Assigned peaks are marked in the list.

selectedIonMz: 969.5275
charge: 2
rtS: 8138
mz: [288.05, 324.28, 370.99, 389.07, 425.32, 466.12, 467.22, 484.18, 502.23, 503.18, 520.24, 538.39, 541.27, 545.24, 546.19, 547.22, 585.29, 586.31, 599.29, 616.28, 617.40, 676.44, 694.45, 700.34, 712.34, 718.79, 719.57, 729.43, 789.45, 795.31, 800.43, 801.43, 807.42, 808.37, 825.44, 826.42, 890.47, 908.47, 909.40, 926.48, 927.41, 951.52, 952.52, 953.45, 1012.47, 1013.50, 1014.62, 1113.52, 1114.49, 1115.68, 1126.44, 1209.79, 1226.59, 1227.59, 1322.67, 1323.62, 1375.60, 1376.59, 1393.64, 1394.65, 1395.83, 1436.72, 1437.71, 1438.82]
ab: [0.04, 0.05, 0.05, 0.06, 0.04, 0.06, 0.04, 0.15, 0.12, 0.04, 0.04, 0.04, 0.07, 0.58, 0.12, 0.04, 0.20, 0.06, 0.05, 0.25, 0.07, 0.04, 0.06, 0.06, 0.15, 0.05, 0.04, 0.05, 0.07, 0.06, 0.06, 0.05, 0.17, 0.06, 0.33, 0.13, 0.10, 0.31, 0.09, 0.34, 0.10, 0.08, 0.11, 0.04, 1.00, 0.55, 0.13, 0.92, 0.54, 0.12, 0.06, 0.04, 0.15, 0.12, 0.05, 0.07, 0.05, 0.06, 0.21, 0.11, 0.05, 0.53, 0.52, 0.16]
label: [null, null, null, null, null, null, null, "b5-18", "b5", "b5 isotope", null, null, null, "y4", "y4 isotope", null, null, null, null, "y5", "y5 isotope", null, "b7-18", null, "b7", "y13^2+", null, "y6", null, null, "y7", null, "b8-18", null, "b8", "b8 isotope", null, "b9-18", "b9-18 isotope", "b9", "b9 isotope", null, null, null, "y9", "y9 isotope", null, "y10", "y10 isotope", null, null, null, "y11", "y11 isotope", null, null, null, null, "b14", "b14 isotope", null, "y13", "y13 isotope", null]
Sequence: ITSEAPLLTPDALAPWSR (near certain)
Chemical formula: C88H140N22O27
Monoisotopic mass: 1937.0258 Da
Intensity explained: 77%
Cleavages seen: 8 of 17
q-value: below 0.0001
From protein: dTDP-fucosamine acetyltransferase (wecD, P27832)
Protein's organism: Escherichia coli
Order not shown by the fragments: I1-A5, P6-L7, P10-D11, P15-R18

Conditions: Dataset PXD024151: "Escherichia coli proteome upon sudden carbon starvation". The sample originates from Escherichia coli. Conditions of this sample: material: cells. The enzyme used for digestion was trypsin. The fragmentation method was CID, and the measurements were made on LTQ Orbitrap Elite. The fragment scans are low resolution (about ±0.5 m/z).